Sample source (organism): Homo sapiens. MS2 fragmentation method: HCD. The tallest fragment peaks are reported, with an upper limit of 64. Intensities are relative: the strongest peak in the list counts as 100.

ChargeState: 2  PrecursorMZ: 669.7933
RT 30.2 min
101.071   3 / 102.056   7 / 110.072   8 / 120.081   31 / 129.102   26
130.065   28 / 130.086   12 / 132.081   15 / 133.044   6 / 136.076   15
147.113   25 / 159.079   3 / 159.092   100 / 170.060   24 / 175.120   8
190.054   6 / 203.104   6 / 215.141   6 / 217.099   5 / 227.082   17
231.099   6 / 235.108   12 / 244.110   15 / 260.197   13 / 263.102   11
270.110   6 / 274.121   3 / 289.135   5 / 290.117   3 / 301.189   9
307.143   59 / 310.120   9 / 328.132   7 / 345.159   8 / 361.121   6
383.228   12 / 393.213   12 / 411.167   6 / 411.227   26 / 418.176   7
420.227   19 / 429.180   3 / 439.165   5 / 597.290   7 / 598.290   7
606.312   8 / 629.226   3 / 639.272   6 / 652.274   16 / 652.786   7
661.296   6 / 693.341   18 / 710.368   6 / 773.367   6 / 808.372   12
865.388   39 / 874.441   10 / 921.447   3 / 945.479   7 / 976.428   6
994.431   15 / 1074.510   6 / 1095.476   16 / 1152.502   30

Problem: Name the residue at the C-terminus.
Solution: K (lysine).

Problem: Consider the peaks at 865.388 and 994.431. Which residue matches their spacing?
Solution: The gap is 129.043, which matches glutamate (E), residue mass 129.043.

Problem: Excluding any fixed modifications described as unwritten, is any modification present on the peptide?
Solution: Yes. Modification(s): carbamidomethylation on C10.

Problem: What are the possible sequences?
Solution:
  WGTEGDSWIC[+57.0215]K [0.99]

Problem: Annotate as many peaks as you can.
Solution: [(102.056, "E immonium"), (129.102, "y1-H2O"), (130.086, "y1-NH3"), (133.044, "C(cam) immonium"), (147.113, "y1"), (159.092, "W immonium"), (203.104, "TE-CO internal"), (231.099, "TE internal"), (244.110, "b2"), (274.121, "SW internal"), (289.135, "y2-H2O"), (290.117, "y2-NH3"), (307.143, "y2"), (345.159, "b3"), (420.227, "y3"), (606.312, "y4"), (693.341, "y5"), (808.372, "y6"), (865.388, "y7"), (976.428, "y8-H2O"), (994.431, "y8"), (1095.476, "y9"), (1152.502, "y10")]

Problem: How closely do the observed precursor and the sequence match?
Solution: The calculated value is m/z 669.7928, and the resulting error is +0.8 ppm.

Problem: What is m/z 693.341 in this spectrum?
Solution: Assignment for m/z 693.341: y5, i.e. the last 5 residues (SWICK), charge 1+.

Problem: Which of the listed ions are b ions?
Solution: b2 and b3.

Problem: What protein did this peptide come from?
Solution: Probable cytosolic iron-sulfur protein assembly protein CIAO1 (CIAO1, O76071), residues 43 to 53.